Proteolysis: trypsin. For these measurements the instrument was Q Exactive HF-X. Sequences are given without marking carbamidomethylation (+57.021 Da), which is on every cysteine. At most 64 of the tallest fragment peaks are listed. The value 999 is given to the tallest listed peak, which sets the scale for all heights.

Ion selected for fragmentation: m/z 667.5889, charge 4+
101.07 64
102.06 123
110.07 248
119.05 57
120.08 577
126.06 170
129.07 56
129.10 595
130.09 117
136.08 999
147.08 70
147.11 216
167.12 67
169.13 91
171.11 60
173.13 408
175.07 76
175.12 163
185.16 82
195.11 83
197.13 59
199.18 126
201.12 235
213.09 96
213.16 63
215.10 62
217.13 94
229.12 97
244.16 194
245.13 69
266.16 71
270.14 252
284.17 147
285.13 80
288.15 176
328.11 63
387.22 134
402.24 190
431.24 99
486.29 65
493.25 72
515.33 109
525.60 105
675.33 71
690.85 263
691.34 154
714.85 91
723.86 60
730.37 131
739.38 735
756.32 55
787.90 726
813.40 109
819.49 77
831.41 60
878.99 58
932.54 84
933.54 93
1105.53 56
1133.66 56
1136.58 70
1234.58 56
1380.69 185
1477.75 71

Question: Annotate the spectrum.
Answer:
- 147.11: y1 +K
- 284.17: y2 +H
- 431.24: y3 +F
- 819.49: y6 +KFI
- 1136.58: y9 +SDD
- 1380.69: y11 +PF
- 690.85: y11++
- 1477.75: y12 +P
- 739.38: y12++
- 493.25: y12+++
- 787.90: y13++ +P
- 525.60: y13+++
- 175.07: b2 +SS
- 288.15: b3 +L
- 387.22: b4 +V
- 486.29: b5 +V
- 730.37: b7 +DE
- 831.41: b8 +T
- 129.10: y1-H2O
- 130.09: y1-NH3
- 266.16: y2-H2O
- 270.14: b3-H2O
- 813.40: b8-H2O
- 147.08: a2
- 167.12: int(PP-CO)
- 169.13: int(VP-CO)
- 173.13: int(SL-CO)
- 185.16: int(LV-CO)
- 195.11: int(PP)
- 197.13: int(VP)
- 201.12: int(SL)
- 213.16: int(LV)
- 215.10: int(VD)
- 217.13: int(PF-CO)
- 245.13: int(PF)
- 285.13: int(FH)
- 102.06: Imm-E
- 110.07: Imm-H
- 120.08: Imm-F
- 136.08: Imm-Y

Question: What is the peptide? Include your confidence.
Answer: SSLVVDETYVPPPFSDDKFIFHK, very high, 99%

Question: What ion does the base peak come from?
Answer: The peak at m/z 136.08 is the ion Imm-Y, which here means the immonium ion of tyrosine.

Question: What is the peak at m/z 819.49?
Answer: m/z 819.49 corresponds to y6, i.e. the last 6 residues (KFIFHK), charge 1+.

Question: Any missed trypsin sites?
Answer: The number of missed sites is 1: after K18.

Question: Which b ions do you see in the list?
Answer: b2, b3, b4, b5, b7 and b8.